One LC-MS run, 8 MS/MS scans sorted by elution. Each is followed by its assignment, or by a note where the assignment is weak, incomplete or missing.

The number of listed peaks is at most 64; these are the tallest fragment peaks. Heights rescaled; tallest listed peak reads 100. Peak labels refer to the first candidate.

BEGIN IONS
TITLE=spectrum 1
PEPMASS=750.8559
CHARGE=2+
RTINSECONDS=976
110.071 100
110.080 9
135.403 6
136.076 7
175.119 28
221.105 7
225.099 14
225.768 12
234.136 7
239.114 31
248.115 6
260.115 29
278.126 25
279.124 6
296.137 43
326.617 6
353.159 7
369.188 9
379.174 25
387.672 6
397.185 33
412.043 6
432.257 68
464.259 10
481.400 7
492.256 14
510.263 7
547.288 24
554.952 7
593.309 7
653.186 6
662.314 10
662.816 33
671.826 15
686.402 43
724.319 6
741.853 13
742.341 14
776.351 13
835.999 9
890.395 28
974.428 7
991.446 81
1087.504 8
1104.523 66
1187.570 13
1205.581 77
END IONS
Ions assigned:
110.071: Imm-H
175.119: y1
221.105: int(HT-18)
225.099: int(SH)
239.114: int(HT)
278.126: b3-18
296.137: b3
369.188: a4
379.174: b4-18
397.185: b4
432.257: y4
492.256: b5-18
510.263: b5
547.288: y5
593.309: b6-18
662.314: y6
662.816: y12-18^2
671.826: y12^2
741.853: precursor-18^2
742.341: precursor-17^2
776.351: y7
890.395: y8
974.428: y9-17
991.446: y9
1087.504: y10-17
1104.523: y10
1187.570: y11-18
1205.581: y11
Putative IDs:
#1 ASHTLTNNDDGSIR 99%
Mods: none | Calculated monoisotopic mass: 1499.6964 Da | Backbone bonds with an ion: 10 of 13 | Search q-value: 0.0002

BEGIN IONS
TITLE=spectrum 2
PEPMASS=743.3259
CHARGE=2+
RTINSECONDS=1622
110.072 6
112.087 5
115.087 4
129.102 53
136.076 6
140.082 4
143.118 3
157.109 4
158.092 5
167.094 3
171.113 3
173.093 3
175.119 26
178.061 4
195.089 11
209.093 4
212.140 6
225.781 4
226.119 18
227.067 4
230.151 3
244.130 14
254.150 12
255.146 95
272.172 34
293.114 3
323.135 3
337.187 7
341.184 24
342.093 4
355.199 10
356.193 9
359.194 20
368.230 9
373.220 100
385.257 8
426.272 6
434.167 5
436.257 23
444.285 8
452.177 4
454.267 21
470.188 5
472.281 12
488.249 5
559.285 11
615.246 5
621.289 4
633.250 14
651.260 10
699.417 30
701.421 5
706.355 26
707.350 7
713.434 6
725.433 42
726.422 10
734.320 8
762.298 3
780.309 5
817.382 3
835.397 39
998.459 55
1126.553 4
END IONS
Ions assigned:
112.087: Imm-R-17
136.076: Imm-Y
157.109: y1-18
158.092: y1-17
175.119: y1
227.067: b2-18
342.093: b3-18
356.193: y3-17
373.220: y3
470.188: b4-18
488.249: y4
559.285: y5
621.289: y10^2
633.250: b5-18
651.260: b5
706.355: y6
734.320: precursor-18^2
762.298: b6-18
780.309: b6
817.382: y7-18
835.397: y7
998.459: y8
1126.553: y9
Putative IDs:
#1 EDDKYEFADPTR 99%
Mods: none | Calculated monoisotopic mass: 1484.6420 Da | Backbone bonds with an ion: 9 of 11 | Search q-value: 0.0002

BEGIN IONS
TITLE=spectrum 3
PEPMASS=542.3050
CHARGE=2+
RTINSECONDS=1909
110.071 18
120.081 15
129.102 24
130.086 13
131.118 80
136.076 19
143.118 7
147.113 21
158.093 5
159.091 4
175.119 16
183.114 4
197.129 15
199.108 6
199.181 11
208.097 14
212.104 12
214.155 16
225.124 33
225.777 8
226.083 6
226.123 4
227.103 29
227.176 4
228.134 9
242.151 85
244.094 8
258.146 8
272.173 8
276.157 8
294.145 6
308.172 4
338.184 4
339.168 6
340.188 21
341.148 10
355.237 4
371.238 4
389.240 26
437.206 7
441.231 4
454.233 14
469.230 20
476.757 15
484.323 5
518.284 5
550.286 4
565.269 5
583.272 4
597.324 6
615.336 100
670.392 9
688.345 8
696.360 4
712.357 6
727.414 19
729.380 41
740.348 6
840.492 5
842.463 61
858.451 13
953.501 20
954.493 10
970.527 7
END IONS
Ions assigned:
129.102: y1-18
130.086: y1-17
147.113: y1
199.108: int(PE-28)
212.104: int(NP)
214.155: a2
225.124: b2-17
227.103: int(PE)
228.134: int(IN)
242.151: b2
258.146: y2-18
276.157: y2
308.172: y5^2
340.188: int(PEL)
341.148: int(NPE)
355.237: b3
389.240: y3
454.233: int(INPE)
469.230: int(PELE)
476.757: y8-18^2
518.284: y4
597.324: y5-18
615.336: y5
712.357: y6-17
729.380: y6
842.463: y7
953.501: y8-17
970.527: y8
Putative IDs:
#1 LQINPELEK 65%
#2 IQINPELEK 35%
Mass alone cannot separate the I and L versions.

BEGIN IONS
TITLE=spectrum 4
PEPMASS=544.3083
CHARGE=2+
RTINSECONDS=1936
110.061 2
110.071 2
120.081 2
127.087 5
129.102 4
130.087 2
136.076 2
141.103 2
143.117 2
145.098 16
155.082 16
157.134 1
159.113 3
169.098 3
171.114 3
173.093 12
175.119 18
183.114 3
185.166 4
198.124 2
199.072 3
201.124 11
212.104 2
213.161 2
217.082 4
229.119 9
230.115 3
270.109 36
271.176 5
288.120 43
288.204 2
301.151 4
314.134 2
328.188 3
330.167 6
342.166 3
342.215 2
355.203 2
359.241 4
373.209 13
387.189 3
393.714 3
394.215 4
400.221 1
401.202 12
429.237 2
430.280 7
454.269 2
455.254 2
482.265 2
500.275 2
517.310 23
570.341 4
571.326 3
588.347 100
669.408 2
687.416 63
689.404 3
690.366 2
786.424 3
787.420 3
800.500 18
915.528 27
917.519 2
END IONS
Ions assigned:
143.117: int(VA-28)
145.098: a2
155.082: b2-18
171.114: int(VA)
173.093: b2
175.119: y1
185.166: int(LV-28)
199.072: int(TD-18)
201.124: int(DL-28)
212.104: int(ASA-18)
213.161: int(LV)
217.082: int(TD)
229.119: int(DL)
230.115: int(ASA)
270.109: b3-18
271.176: y2-17
288.120: b3
288.204: y2
301.151: int(ASAA)
328.188: int(DLV)
330.167: int(TDL)
342.215: y3-17
359.241: y3
373.209: a4
401.202: b4
429.237: int(TDLV)
430.280: y4
482.265: b5-18
500.275: b5
517.310: y5
570.341: y6-18
571.326: y6-17
588.347: y6
669.408: y7-18
687.416: y7
800.500: y8
915.528: y9
Putative IDs:
#1 ATDLVASAAIR 99%
Mods: none | Calculated monoisotopic mass: 1086.6033 Da | Backbone bonds with an ion: 9 of 10 | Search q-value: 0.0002

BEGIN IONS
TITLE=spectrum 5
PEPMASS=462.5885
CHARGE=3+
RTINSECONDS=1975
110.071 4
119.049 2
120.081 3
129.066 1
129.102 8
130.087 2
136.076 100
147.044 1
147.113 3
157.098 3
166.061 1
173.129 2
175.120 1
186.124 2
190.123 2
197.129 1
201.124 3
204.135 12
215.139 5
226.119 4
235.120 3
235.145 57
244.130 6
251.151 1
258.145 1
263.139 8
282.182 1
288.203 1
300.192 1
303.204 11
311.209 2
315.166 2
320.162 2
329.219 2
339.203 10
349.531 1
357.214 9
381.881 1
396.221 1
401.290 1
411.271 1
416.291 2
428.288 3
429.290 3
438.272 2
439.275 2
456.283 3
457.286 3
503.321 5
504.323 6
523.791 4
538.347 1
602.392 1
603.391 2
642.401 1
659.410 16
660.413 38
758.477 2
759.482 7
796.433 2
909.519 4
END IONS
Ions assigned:
110.071: Imm-H
175.120: y1
215.139: a2
288.203: y2
349.531: y8^3
381.881: y9^3
401.290: y3
523.791: y8^2
538.347: y4
796.433: y6
909.519: y7
Putative IDs:
#1 EIPHLEEHLLR 90%
Mods: none | Calculated monoisotopic mass: 1384.7463 Da | Backbone bonds with an ion: 8 of 10 | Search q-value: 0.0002
Likely also present: YVGVSLVGK [z=2] - y1 147.113, y2 204.135, b2 263.139, y3 303.204, b3 320.162, y4 416.291, y5 503.321, y6 602.392, y7 659.410, y8 758.477

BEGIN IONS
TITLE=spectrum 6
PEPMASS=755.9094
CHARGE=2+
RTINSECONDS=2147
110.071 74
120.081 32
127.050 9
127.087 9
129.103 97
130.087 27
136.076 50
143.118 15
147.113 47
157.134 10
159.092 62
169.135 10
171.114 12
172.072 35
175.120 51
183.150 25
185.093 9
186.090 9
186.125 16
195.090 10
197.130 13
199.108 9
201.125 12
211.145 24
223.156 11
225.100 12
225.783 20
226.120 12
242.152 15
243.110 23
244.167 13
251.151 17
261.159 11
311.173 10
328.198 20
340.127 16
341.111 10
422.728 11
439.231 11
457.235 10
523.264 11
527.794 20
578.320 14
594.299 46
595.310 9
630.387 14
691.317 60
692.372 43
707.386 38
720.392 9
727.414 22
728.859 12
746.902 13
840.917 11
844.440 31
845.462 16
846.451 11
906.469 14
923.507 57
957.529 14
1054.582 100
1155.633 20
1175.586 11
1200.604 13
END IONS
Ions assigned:
110.071: Imm-H
136.076: Imm-Y
172.072: int(GGG)
175.120: y1
186.090: b3
225.100: b4-18
243.110: b4
422.728: y8^2
439.231: b6-18
523.264: y5
527.794: y10^2
578.320: y11^2
594.299: y6
707.386: y7
720.392: y15^2
746.902: precursor-18^2
844.440: y8
957.529: y9
1054.582: y10
1155.633: y11
Putative IDs:
#1 AGGGLTPLHIAAGYGR 99%
Mods: none | Calculated monoisotopic mass: 1509.8052 Da | Backbone bonds with an ion: 11 of 15 | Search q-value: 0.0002

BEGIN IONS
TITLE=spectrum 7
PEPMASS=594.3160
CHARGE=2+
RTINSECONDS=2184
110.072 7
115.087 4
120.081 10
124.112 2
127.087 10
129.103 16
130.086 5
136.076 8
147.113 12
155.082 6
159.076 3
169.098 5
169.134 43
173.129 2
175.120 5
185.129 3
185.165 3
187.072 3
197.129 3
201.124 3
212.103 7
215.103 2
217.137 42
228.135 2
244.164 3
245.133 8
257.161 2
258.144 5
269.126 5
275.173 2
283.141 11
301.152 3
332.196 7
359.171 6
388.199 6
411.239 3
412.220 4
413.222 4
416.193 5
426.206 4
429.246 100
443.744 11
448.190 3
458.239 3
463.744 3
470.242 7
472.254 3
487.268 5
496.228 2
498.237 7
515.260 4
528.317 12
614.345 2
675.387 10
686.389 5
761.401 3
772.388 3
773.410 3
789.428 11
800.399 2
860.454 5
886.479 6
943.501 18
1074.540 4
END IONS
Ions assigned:
120.081: Imm-F
127.087: int(GP-28)
129.103: y1-18
130.086: y1-17
147.113: y1
155.082: int(GP)
169.134: int(VP-28)
197.129: int(VP)
212.103: int(PN)
217.137: a2
245.133: b2
257.161: y2-18
258.144: y2-17
269.126: int(GPN)
275.173: y2
283.141: int(PGQ)
332.196: y3
359.171: int(PNF)
411.239: y4-18
412.220: y4-17
416.193: int(GPNF)
429.246: y4
443.744: y8^2
458.239: int(PNFV)
463.744: y9-17^2
472.254: y9^2
496.228: b5-17
528.317: y5
675.387: y6
789.428: y7
886.479: y8
943.501: y9
1074.540: y10
Putative IDs:
#1 IMGPNFVPGQK 99%
Mods: none | Calculated monoisotopic mass: 1186.6169 Da | Backbone bonds with an ion: 10 of 10 | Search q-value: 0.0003

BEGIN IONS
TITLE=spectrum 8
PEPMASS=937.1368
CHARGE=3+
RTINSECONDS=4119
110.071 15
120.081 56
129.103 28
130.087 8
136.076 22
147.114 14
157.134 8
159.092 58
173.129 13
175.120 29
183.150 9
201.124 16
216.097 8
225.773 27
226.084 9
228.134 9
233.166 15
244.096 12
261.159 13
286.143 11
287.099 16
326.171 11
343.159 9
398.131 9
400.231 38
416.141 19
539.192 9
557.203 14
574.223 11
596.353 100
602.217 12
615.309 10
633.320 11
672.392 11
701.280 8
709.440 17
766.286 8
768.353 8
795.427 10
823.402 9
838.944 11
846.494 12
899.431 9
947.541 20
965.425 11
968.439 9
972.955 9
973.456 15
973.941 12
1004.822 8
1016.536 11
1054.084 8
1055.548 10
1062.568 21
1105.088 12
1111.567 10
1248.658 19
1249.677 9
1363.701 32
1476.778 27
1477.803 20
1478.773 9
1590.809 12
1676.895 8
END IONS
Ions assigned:
110.071: Imm-H
120.081: Imm-F
159.092: Imm-W
173.129: int(SL-28)
175.120: y1
201.124: int(SL)
233.166: int(IF-28)
261.159: int(IF)
287.099: b3
398.131: b4-18
400.231: y3
416.141: b4
574.223: a5
596.353: y5
602.217: b5
701.280: b6
709.440: y6
795.427: y14^2
838.944: y15^2
846.494: y7
947.541: y8
1062.568: y9
1248.658: y11
1363.701: y12
1476.778: y13
1676.895: y15
Putative IDs:
#1 GDNEWVDGIFSLIDSVDTHIPVPQR 90%
Mods: none | Calculated monoisotopic mass: 2808.3719 Da | Backbone bonds with an ion: 16 of 24 | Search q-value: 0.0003

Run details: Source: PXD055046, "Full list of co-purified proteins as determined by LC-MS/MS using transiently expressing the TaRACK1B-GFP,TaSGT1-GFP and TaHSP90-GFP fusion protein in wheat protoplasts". The sample was prepared from Triticum aestivum. Protoplasts harvested 16 h after transfection, lysed, immunoprecipitated on beads, glycine elution; SDS lysis, overnight trypsin digestion, C18 desalting; nanoLC (Easy nLC) Q Exactive LC-MS/MS, data-dependent acquisition. Sample conditions: material: protoplasts; genotype: transient expression of TaSGT1-GFP; treatment: bait TaSGT1-GFP; time: 16 h after transfection; extract: immunoprecipitation eluate. Protease used: trypsin. Fragmented using HCD.